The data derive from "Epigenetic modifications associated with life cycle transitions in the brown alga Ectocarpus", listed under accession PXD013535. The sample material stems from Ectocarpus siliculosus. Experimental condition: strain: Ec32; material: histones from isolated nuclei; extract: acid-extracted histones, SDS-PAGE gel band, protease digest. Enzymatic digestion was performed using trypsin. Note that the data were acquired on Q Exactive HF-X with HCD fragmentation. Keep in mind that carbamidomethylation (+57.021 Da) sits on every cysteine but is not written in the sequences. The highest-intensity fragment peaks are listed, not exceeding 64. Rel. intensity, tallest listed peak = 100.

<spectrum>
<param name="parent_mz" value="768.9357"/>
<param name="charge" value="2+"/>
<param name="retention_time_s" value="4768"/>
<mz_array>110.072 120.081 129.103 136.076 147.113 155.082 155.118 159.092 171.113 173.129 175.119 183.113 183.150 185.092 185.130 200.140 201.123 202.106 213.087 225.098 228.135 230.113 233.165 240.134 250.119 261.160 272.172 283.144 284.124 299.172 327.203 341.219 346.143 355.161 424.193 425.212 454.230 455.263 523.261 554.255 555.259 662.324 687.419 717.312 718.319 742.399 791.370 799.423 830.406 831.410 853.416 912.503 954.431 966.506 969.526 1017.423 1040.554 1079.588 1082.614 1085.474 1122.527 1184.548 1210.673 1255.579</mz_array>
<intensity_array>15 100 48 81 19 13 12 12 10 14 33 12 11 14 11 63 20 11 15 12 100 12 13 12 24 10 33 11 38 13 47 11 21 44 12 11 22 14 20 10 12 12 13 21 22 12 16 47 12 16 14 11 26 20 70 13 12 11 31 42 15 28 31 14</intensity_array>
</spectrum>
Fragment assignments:
Imm-W	159.092
y1	175.119
a2	200.140
b2	228.135
y2	272.172
internal QIG	299.172
b3	327.203
internal LVQ	341.219
b4	455.263
y6	742.399
y7	799.423
y8	912.503
y9	969.526
y10	1082.614
y11	1210.673
Candidates:
* NLVQIGIGGWQVPR	near certain
Mods: none
Theoretical neutral mass: 1535.8572 Da
Precursor error: -0.3 ppm
Protein match: Agmatinase, partial (Esi_0353_0016, D7FZ32)
Position in protein: 60-73
Taxon: Ectocarpus siliculosus
Measured neutral mass: 1535.857 Da
Stretches of unproven order: N1-L2, G9-V12